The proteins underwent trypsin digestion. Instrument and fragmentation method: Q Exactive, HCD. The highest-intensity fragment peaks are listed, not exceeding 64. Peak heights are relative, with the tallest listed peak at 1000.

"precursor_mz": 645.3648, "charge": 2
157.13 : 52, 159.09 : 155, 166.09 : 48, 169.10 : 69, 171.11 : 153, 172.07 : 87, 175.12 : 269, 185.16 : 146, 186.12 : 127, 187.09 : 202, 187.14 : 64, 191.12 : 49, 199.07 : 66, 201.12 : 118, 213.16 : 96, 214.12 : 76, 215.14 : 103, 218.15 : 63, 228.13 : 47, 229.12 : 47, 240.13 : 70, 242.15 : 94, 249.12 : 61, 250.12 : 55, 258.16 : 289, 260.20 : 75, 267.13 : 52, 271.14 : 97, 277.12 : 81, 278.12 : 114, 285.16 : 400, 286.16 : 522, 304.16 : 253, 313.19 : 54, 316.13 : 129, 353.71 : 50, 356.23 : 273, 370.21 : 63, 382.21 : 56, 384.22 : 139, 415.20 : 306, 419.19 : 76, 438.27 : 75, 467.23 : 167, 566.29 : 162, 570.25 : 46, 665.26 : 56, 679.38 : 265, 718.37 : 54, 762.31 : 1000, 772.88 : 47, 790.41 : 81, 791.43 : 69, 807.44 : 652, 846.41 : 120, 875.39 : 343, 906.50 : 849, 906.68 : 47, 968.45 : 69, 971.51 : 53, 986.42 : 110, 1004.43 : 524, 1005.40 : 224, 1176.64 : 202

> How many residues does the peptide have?
11 residues in total.

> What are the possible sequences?
IGNVVQLVYER
Match confidence: firm, 99%

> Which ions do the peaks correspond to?
175.12  y1
304.16  y2
467.23  y3
566.29  y4
679.38  y5
807.44  y6
906.50  y7
1176.64  y10
171.11  b2
285.16  b3
384.22  b4
790.41  y6-NH3
356.23  a4
271.14  int. GNV
313.19  int. NVV
370.21  int. GNVV
Apparently also in the isolation window: VWELPMDDER, 2+, precursor 645.29. Ions: b2 286.16, b3 415.20, y3 419.19, y6 762.31, y7 875.39, b8 986.42, y8 1004.43